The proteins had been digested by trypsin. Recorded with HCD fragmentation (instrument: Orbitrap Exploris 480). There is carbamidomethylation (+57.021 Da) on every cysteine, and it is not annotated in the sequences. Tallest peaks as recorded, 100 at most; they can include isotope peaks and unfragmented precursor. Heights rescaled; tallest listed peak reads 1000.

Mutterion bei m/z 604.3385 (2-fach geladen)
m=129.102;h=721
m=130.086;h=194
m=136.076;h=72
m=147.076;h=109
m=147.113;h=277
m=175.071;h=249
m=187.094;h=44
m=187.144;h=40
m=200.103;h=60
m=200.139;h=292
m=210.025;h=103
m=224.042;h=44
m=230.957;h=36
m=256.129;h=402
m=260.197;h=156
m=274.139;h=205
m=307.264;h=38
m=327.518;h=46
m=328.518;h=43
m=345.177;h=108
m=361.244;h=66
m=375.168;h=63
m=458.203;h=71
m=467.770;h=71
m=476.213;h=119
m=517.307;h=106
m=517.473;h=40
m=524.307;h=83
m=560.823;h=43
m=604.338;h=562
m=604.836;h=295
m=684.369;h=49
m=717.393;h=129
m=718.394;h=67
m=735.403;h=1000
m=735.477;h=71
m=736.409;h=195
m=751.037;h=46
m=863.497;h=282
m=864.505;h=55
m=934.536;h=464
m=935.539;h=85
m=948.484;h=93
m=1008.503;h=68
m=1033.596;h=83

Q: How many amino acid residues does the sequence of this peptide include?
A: It has 11 residues.

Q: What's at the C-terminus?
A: The residue is lysine (K).

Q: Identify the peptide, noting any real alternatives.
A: SSVAKPNYTLK [99%]

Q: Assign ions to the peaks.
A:
147.113: y1
260.197: y2
361.244: y3
524.307: y4
735.403: y6
863.497: y7
934.536: y8
467.770: y8^2
1033.596: y9
517.307: y9^2
560.823: y10^2
175.071: b2
274.139: b3
345.177: b4
684.369: b7
948.484: b9
129.102: y1-18
130.086: y1-17
717.393: y6-18
256.129: b3-18
147.076: a2
604.338: precursor^2
200.139: AK internal
375.168: PNY internal
476.213: PNYT internal
136.076: Imm-Y
604.836: precursor^2+i
718.394: y6-18+i
736.409: y6+i
864.505: y7+i
935.539: y8+i